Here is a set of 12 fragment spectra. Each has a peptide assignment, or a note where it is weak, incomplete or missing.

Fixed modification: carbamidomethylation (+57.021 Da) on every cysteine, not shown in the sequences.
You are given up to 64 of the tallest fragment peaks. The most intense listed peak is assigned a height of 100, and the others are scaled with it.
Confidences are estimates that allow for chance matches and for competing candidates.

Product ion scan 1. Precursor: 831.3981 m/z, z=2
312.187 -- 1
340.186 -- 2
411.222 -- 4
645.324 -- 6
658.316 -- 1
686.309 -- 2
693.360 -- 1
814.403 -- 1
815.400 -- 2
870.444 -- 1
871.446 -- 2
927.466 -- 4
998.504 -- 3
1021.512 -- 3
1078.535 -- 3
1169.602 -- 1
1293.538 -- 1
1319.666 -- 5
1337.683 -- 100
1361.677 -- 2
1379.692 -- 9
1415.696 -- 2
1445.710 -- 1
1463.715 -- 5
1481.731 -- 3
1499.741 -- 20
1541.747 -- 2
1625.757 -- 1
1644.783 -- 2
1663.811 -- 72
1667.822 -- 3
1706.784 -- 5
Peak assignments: nothing assigned
Ranking: no confident match

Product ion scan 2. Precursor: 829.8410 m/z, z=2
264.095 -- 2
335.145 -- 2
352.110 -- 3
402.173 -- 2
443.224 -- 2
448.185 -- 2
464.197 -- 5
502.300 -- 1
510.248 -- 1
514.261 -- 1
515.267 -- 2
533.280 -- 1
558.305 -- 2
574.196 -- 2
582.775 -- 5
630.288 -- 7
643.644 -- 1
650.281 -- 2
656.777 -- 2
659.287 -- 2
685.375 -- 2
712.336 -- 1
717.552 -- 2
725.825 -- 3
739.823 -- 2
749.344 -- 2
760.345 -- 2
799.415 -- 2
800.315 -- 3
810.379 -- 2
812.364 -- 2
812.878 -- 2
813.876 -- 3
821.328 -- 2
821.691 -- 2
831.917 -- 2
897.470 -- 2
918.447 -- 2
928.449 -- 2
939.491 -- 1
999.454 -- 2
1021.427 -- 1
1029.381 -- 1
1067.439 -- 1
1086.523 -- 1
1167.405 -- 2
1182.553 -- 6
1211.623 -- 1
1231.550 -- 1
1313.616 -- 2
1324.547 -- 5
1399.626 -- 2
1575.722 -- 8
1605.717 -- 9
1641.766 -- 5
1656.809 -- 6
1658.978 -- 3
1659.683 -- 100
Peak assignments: nothing assigned
Ranking: unassigned

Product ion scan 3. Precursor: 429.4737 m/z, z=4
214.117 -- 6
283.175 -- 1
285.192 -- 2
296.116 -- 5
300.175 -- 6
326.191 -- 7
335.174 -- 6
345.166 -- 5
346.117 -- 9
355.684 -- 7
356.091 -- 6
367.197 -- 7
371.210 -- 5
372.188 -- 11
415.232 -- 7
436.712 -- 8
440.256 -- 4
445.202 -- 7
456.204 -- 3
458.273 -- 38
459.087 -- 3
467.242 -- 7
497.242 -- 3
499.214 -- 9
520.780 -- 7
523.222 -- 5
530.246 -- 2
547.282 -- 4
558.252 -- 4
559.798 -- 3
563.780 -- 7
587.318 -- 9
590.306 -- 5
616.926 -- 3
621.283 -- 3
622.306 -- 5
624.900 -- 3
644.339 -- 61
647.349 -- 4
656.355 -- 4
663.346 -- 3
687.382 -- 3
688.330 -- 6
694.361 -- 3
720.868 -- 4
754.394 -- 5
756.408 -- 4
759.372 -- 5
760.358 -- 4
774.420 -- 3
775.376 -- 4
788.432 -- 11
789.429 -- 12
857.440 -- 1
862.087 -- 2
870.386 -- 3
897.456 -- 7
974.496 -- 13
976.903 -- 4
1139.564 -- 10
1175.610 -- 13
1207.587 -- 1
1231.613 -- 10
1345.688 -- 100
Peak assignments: nothing assigned
Ranking: no confident match

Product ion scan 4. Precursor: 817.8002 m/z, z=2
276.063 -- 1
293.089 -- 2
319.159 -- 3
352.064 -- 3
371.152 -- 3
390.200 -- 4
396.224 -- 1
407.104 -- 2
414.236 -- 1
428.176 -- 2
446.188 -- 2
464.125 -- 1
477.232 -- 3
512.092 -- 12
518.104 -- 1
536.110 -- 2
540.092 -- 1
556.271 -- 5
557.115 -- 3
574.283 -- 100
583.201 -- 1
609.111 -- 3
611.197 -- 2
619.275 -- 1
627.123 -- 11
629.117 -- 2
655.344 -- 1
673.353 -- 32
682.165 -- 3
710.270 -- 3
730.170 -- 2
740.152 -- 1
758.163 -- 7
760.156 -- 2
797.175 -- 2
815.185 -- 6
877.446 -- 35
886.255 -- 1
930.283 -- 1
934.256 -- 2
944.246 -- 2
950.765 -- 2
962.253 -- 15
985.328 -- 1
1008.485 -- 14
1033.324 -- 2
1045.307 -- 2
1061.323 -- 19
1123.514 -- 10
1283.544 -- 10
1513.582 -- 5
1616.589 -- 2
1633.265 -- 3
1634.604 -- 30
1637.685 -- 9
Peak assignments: nothing assigned
Ranking: no reliable match

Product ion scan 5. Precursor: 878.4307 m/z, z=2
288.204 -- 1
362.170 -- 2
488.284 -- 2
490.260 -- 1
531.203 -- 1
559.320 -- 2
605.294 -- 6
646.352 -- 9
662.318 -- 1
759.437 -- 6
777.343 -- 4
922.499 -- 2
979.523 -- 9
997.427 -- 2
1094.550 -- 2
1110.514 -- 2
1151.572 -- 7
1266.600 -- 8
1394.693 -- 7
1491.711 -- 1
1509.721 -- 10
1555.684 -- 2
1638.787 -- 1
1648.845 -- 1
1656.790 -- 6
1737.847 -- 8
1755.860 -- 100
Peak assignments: 288.20 y2, 488.28 y4, 1755.86 precursor
Ranking:
* DKDLKLHCEEAELR: about even

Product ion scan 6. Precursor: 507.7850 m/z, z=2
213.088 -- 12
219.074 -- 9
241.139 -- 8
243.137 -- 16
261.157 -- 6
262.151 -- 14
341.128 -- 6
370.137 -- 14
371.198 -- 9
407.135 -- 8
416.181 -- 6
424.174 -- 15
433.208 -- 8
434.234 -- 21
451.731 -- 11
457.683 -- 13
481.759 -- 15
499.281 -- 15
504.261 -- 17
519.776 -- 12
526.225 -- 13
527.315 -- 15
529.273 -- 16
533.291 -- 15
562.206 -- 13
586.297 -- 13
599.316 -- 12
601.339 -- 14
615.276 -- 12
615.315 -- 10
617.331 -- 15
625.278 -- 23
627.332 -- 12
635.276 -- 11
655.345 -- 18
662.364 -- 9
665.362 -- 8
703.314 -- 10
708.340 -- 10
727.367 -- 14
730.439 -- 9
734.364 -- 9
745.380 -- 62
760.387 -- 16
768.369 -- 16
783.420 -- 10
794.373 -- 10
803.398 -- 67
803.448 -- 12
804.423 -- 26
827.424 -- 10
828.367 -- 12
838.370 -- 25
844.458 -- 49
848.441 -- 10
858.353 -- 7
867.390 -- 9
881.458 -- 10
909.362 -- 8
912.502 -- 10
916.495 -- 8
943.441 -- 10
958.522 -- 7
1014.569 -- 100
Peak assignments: nothing assigned
Ranking: unassigned

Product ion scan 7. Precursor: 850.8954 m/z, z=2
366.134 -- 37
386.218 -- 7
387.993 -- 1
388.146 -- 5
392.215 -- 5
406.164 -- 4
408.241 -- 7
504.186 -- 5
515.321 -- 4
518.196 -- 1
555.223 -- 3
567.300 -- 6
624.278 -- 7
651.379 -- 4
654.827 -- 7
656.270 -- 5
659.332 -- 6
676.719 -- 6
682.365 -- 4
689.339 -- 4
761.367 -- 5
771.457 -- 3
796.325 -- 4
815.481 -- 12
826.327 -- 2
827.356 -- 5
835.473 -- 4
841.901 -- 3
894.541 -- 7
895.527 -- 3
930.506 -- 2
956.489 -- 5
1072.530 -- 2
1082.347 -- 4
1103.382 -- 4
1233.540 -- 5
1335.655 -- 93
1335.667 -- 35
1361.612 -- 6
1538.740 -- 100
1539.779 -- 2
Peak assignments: nothing assigned
Ranking: unassigned

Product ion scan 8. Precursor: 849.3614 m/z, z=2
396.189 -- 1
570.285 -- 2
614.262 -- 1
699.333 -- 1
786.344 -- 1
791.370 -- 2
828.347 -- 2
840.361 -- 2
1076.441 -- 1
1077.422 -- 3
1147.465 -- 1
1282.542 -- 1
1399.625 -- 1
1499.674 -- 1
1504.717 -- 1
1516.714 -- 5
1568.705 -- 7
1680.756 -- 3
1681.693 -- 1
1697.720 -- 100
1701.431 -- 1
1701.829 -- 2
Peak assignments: nothing assigned
Ranking: unidentified

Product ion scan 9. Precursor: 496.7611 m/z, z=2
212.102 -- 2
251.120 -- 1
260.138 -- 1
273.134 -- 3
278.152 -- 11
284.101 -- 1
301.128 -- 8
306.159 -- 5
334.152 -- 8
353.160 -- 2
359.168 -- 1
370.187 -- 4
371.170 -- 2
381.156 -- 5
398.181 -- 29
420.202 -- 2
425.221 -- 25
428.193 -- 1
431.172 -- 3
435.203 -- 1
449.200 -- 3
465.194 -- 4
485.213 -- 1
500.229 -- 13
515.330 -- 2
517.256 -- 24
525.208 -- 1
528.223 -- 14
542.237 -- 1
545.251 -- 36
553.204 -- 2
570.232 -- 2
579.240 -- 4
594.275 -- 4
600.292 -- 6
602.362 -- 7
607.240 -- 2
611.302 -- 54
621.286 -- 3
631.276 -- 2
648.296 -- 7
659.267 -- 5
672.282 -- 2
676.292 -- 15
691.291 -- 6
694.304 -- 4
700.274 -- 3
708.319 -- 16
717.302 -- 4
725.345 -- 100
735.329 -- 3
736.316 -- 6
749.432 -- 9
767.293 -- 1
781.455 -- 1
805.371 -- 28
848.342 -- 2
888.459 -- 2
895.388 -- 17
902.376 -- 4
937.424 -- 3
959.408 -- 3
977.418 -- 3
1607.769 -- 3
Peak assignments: nothing assigned
Ranking: no reliable match

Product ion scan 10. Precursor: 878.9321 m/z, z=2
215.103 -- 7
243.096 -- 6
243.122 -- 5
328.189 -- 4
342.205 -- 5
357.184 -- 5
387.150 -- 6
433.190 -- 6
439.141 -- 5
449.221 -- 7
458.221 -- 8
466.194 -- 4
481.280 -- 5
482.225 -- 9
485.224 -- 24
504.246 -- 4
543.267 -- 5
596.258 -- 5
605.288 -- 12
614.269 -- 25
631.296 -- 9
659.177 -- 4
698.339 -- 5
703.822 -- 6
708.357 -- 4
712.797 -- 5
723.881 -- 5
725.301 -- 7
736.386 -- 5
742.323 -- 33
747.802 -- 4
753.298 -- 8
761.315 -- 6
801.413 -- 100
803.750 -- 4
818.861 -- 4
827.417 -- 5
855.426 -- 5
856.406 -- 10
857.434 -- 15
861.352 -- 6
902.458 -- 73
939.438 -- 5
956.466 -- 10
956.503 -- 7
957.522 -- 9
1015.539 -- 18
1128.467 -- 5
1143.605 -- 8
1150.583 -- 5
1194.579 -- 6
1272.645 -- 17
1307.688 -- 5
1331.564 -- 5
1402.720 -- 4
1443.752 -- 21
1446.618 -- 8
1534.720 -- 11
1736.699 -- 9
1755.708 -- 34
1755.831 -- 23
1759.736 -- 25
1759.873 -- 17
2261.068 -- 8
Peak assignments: nothing assigned
Ranking: none found

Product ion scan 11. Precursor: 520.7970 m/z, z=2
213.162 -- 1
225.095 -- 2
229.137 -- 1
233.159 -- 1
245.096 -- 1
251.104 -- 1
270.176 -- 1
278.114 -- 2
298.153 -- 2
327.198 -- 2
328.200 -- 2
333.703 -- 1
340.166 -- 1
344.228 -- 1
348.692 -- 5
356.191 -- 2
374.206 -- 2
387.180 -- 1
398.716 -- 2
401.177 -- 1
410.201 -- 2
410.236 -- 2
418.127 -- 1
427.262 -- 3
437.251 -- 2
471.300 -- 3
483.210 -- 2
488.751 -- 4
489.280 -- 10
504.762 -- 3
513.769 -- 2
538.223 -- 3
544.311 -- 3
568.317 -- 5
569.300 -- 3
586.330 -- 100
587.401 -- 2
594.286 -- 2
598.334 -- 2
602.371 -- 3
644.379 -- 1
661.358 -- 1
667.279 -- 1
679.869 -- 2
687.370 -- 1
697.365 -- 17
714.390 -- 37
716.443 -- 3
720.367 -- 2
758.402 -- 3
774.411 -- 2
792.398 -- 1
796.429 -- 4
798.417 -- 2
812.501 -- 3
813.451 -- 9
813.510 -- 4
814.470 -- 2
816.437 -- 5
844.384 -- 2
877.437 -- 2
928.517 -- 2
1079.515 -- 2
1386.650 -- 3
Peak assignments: nothing assigned
Ranking: no reliable match

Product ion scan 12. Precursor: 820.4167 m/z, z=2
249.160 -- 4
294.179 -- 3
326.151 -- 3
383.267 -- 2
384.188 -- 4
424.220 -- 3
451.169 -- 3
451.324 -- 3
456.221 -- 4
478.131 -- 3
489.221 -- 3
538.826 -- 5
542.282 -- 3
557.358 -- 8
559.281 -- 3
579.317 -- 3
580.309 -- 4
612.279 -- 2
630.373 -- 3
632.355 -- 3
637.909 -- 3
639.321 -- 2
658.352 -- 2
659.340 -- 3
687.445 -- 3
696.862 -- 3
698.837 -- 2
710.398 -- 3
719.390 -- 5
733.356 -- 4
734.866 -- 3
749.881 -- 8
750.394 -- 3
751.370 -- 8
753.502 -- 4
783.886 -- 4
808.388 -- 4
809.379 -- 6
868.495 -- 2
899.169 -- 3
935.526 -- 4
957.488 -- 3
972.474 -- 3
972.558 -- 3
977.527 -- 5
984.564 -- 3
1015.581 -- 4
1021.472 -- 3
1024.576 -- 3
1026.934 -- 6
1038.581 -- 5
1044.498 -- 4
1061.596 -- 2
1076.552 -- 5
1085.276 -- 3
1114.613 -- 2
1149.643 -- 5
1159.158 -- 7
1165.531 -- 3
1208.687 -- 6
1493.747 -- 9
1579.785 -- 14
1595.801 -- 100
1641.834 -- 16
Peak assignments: nothing assigned
Ranking: no confident match

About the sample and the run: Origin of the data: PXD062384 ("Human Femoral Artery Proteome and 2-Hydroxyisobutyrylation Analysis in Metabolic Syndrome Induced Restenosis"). The material is from Homo sapiens. Proteolysis: trypsin. The instrument was timsTOF Pro. Note that fragments of known charge are reported as if singly charged.